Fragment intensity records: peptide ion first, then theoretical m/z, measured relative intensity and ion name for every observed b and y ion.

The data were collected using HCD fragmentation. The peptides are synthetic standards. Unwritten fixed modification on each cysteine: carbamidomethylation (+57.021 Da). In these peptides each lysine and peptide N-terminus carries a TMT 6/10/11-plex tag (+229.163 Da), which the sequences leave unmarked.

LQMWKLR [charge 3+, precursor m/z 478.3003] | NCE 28
175.119/100 "y1+", 288.203/9 "y2+", 343.254/9 "b1+", 471.313/23 "b2+"
481.794/8 "y5++", 545.823/20 "y6++", 573.349/84 "b5++", 602.353/44 "b3+"
629.891/54 "b6++", 831.540/4 "y4+"

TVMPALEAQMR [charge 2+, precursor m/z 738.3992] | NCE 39
175.119/59 "y1+", 306.159/13 "y2+", 331.218/100 "b1+", 430.286/88 "b2+"
434.218/8 "y3+", 505.255/49 "y4+", 561.327/89 "b3+", 634.298/10 "y5+"
658.380/6 "b4+", 729.417/71 "b5+", 747.382/5 "y6+", 818.419/9 "y7+"
842.501/17 "b6+", 915.472/47 "y8+", 971.543/13 "b7+", 1042.580/5 "b8+"
1046.512/20 "y9+", 1145.581/16 "y10+"

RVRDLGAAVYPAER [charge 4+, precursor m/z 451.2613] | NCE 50
175.119/96 "y1+", 193.639/2 "b1++", 236.629/13 "y4++", 252.827/12 "b4+++"
304.162/16 "y2+", 309.529/6 "b6+++", 321.224/17 "b3++", 375.199/59 "y3+"
378.738/24 "b4++", 386.271/8 "b1+", 435.280/9 "b5++", 463.790/49 "b6++"
472.251/100 "y4+", 499.309/47 "b7++", 534.827/9 "b8++", 635.315/9 "y5+"
641.441/2 "b3+", 926.573/3 "b6+", 997.610/3 "b7+"

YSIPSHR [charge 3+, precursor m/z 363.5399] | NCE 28
175.119/14 "y1+", 248.635/37 "y4++", 312.178/9 "y2+", 393.234/20 "b1+"
399.210/32 "y3+", 480.266/100 "b2+", 496.263/82 "y4+", 593.350/17 "b3+"

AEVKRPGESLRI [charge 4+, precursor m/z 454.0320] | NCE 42
132.102/6 "y1+", 288.203/12 "y2+", 301.207/37 "b1+", 348.231/17 "b5+++"
399.589/5 "b7+++", 401.287/8 "y3+", 430.250/100 "b2+", 442.603/21 "b8+++"
443.792/53 "b4++", 461.959/6 "y10+++", 471.614/22 "b9+++", 488.319/29 "y4+"
504.974/6 "y11+++", 509.308/31 "b10+++", 529.318/24 "b3+", 617.362/10 "y5+"
674.383/27 "y6+", 771.436/52 "y7+"

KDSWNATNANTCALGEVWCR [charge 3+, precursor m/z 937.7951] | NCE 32
175.119/33 "y1+", 335.150/22 "y2+", 351.731/89 "b2++", 395.247/22 "b3++"
488.287/11 "b4++", 521.229/44 "y3+", 545.308/89 "b5++", 580.827/78 "b6++"
620.297/33 "y4+", 631.351/78 "b7++", 688.372/100 "b8++", 702.455/22 "b2+"
723.891/67 "b9++", 749.340/11 "y5+", 780.912/56 "b10++", 806.361/100 "y6+"
831.436/33 "b11++", 911.451/11 "b12++", 919.445/56 "y7+", 946.970/22 "b13++"
975.566/11 "b4+", 990.483/44 "y8+", 1089.609/22 "b5+", 1150.513/22 "y9+"
1251.561/22 "y10+", 1365.604/11 "y11+"